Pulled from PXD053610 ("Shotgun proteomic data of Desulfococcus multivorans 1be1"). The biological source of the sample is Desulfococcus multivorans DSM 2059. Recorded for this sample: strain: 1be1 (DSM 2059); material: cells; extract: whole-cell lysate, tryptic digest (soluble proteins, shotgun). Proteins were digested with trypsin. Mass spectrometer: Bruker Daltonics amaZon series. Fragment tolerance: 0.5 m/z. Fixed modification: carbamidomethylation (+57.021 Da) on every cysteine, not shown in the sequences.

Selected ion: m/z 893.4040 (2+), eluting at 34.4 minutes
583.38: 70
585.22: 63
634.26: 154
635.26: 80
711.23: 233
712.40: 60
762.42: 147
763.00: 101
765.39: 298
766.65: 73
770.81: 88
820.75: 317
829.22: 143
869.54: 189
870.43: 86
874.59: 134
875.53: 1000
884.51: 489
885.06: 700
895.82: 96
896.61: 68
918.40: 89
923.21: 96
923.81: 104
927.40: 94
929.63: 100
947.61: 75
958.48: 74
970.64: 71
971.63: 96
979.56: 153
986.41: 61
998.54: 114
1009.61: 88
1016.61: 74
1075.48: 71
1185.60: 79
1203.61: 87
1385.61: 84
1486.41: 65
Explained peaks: 583.38 (y5); 711.23 (y7); 869.54 (y9); 998.54 (y10); 770.81 (y15²⁺); 1075.48 (b10); 1203.61 (b12); 820.75 (b16²⁺); 765.39 (y8-NH3); 986.41 (b9-H2O); 1185.60 (b12-H2O); 1385.61 (b14-H2O); 884.51 (p-H2O²⁺); 712.40 (y7 13C); 870.43 (y9 13C)
Peptide candidates:
  MNQQQSAESAGAAEVHK - 90%
Formula: C71H116N24O28S
Mass error: -9.9 ppm
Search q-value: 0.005
Source protein: Nitrogen-fixing NifU domain protein (dsmv_0021, S7U1P7)
Organism: Desulfococcus multivorans
Precursor neutral mass: 1784.793 Da
Stretches of unproven order: M1-N2, Q3-A7, S9-A10, G11-A12, A13-H16